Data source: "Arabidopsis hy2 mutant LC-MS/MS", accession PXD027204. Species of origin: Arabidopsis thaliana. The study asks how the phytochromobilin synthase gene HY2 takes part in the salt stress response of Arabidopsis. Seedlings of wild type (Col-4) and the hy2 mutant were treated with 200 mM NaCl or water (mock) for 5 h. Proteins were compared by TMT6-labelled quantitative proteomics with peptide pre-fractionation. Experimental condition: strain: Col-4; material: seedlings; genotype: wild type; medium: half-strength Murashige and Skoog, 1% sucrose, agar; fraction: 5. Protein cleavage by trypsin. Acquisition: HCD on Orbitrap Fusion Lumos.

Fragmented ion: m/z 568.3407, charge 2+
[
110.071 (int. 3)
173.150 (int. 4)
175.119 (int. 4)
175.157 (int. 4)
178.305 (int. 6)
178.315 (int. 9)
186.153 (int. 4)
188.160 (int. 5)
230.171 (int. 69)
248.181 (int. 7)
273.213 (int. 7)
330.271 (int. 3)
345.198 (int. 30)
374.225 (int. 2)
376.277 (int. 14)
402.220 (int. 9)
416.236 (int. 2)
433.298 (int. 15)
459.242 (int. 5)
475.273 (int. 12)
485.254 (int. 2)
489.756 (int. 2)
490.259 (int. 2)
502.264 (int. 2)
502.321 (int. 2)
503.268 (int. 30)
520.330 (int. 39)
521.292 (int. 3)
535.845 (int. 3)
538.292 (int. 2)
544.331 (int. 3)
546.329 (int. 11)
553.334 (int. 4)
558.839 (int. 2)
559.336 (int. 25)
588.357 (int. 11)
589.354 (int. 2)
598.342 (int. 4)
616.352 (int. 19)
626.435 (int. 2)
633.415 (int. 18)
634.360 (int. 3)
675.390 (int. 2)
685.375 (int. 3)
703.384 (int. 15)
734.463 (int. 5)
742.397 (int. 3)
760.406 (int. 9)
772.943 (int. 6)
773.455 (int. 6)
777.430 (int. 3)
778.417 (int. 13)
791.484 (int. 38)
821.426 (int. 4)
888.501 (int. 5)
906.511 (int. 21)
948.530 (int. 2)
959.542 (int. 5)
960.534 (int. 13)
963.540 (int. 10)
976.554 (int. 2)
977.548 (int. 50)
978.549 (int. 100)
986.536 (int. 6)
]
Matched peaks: cleaved tag at 230.17 | y3 at 520.33 | y6 at 791.48 | b3 at 503.27 | b1 at 345.20 | parent-18^2 at 559.34 | b4 at 616.35 | y4 at 633.42 | y2 at 433.30 | b5 at 703.38 | y1 at 376.28 | a3 at 475.27 | a4 at 588.36 | b2 at 402.22 | b6 at 760.41 | y5 at 734.46 | b4-18 at 598.34 | b5-18 at 685.38 | b6-18 at 742.40 | y3-18 at 502.32 | a5 at 675.39 | a2 at 374.23 | b3-18 at 485.25
Putative IDs:
1. [+229.1629]-DGTISGK[+229.1629] [near certain]
Chemical formula: C43[13C]8H88N10[15N]2O16
Mass error: +1.6 ppm
Intensity explained: 52%
Bonds covered: 6 of 6
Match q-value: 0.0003
Protein: Glutamyl-tRNA(Gln) amidotransferase subunit B, chloroplastic/mitochondrial (GATB, Q9FV81)
Protein positions: 452-458